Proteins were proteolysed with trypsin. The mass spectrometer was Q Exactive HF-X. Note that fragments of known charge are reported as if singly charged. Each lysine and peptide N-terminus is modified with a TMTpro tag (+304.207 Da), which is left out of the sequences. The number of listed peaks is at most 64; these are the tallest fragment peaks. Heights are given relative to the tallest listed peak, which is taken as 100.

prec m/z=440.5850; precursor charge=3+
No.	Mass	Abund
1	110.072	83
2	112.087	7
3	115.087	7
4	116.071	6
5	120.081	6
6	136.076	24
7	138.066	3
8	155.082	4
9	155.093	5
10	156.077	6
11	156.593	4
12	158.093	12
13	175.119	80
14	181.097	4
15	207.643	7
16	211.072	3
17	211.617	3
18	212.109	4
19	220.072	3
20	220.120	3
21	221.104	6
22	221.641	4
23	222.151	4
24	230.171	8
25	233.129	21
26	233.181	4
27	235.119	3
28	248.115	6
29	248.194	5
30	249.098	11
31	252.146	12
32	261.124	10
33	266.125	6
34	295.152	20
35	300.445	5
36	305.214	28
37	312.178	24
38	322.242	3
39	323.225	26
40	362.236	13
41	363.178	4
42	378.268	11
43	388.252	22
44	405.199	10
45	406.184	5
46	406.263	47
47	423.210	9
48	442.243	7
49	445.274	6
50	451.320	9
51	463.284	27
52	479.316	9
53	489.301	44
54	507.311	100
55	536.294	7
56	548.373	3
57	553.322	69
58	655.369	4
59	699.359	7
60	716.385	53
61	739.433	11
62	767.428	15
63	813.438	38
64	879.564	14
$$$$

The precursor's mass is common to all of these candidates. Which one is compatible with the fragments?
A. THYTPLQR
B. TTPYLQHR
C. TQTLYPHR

Choose B, TTPYLQHR.

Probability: 0.99
What each peak is: imm(H) (110.072); imm(R-17) (112.087); imm(Y) (136.076); y2^2 (156.593); y1-17 (158.093); y1 (175.119); y3-17^2 (212.109); internal-PY-28 (233.129); internal-PY (261.124); internal-QH (266.125); y2-17 (295.152); tag ion (305.214); y2 (312.178); a1 (378.268); b1 (406.263); y3-17 (423.210); a2 (479.316); b2-18 (489.301); b2 (507.311); y4-17 (536.294); y4 (553.322); y5-17 (699.359); y5 (716.385); a4 (739.433); b4 (767.428); y6 (813.438)